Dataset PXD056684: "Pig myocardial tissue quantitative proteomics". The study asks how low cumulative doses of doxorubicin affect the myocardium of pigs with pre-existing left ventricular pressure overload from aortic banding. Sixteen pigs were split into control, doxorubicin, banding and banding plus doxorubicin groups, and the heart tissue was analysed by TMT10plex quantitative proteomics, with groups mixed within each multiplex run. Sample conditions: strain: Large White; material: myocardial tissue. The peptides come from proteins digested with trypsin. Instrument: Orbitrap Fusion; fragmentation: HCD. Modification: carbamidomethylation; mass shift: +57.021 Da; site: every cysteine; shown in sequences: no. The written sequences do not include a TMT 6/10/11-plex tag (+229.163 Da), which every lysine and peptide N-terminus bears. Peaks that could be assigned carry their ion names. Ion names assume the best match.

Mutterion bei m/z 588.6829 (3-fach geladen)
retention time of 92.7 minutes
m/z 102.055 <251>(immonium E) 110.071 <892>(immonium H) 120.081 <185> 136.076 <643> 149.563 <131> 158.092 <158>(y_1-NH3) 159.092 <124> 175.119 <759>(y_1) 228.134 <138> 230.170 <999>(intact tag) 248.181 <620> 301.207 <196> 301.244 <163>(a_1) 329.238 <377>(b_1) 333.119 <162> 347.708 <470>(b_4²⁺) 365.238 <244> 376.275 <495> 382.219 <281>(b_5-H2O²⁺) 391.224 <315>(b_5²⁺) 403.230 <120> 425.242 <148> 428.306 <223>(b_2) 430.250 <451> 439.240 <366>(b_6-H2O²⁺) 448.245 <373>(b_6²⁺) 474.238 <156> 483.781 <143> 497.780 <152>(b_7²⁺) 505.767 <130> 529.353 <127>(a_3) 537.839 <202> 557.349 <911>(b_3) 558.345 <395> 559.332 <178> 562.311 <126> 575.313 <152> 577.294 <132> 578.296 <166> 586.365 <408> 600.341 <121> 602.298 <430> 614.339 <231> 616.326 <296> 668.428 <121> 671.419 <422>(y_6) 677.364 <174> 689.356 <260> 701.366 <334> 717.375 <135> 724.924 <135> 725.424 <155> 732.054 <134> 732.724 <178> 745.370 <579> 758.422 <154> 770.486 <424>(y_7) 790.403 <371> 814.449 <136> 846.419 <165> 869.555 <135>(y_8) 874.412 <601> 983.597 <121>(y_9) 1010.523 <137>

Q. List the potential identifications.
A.
* VVEHSNVVINLVGR 99%
Looks chimeric with: AEWEEVTNTAVER, charge 3, m/z 588.30; its peaks: y_3 403.230, b_2 430.250, y_5 575.313, b_3 616.326, y_6 689.356, b_4 745.370, y_7 790.403, b_5 874.412